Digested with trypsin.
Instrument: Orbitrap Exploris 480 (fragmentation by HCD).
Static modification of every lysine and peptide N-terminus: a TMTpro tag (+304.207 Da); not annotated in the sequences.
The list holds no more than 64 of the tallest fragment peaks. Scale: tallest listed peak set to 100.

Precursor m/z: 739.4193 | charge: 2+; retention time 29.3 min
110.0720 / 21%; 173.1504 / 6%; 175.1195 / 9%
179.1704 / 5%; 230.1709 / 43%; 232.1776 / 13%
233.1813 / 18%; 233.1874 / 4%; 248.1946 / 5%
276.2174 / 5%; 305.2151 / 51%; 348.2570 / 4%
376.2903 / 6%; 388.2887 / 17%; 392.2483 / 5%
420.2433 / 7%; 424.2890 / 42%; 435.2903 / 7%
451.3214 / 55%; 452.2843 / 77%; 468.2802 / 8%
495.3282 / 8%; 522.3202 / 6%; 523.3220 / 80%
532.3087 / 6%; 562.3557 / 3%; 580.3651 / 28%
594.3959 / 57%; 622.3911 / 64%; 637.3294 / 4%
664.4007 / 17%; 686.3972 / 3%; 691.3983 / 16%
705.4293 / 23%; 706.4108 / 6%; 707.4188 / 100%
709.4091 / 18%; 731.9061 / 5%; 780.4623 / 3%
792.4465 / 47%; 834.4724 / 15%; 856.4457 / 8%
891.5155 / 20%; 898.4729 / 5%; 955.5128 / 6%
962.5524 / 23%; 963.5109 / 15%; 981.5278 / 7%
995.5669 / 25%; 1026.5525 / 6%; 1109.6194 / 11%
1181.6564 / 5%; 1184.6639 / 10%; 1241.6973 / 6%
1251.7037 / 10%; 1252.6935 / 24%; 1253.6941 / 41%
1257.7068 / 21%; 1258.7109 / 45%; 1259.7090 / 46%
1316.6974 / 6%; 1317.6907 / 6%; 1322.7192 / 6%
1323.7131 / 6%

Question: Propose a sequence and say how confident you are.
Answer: FAVM(ox)EEK
Confidence: 0.99

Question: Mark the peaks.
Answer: 305.2151: tag ion; 424.2890: a1+; 451.3214: y1+; 452.2843: b1+; 495.3282: a2+; 523.3220: b2+; 562.3557: y2-H2O+; 580.3651: y2+; 594.3959: a3+; 622.3911: b3+; 691.3983: y3-H2O+; 705.4293: b4-CH4SO+; 707.4188: p-CH4SO++; 709.4091: y3+; 792.4465: y4-CH4SO+; 834.4724: b5-CH4SO+; 856.4457: y4+; 891.5155: y5-CH4SO+; 898.4729: b5+; 955.5128: y5+; 962.5524: y6-CH4SO+; 963.5109: b6-CH4SO+; 1026.5525: y6+

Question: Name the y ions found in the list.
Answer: y1, y2, y3, y4, y5 and y6.

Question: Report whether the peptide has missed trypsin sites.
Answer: None.